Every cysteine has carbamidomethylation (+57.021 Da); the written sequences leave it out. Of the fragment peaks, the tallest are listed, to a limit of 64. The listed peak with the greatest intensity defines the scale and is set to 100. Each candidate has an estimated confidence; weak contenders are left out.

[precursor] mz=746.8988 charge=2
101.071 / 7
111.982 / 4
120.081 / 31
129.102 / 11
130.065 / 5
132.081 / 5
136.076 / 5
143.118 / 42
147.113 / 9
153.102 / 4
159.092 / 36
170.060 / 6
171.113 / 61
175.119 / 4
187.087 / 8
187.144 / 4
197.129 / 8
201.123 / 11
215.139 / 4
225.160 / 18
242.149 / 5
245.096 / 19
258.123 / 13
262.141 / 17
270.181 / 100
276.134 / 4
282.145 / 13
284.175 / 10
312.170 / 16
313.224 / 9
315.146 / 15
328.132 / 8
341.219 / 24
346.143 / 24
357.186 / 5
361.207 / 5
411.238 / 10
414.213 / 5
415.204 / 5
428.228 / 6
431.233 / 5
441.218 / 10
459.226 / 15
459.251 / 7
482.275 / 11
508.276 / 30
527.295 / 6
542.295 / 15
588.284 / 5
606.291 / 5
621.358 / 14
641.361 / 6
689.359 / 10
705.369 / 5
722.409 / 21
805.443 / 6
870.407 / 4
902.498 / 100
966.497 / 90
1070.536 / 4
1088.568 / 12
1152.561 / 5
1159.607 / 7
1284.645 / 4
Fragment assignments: 147.113 y1, 262.141 y2, 361.207 y3, 508.276 y4, 621.358 y5, 722.409 y6, 966.497 y8, 171.113 b2, 270.181 b3, 341.219 b4, 527.295 b5, 129.102 y1-18, 805.443 y7-64, 902.498 y8-64, 1159.607 y10-64, 153.102 b2-18, 143.118 a2, 313.224 a4, 187.144 internal-TI-28, 197.129 internal-TI-18, 215.139 internal-TI, 245.096 internal-PM(+15.99), 258.123 internal-AW, 328.132 internal-PM(+15.99)T-18, 346.143 internal-PM(+15.99)T, 459.226 internal-PM(+15.99)TI, 120.081 immonium F, 159.092 immonium W
Rank 1: GLVAWPM(+15.99)TIFVDK
Match confidence: firm, 99%
PTMs: oxidation on M7 | Calculated monoisotopic mass: 1491.7796 Da | Error: +2.3 ppm | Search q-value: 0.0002 | From protein: Thioredoxin domain-containing protein (TPE_2389, S6A1R6)

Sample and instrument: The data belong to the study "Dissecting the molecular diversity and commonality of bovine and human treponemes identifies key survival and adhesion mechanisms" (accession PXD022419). The sample: organism: Treponema pedis; material: cell pellet. Protease used: trypsin. The measurements were made on Q Exactive.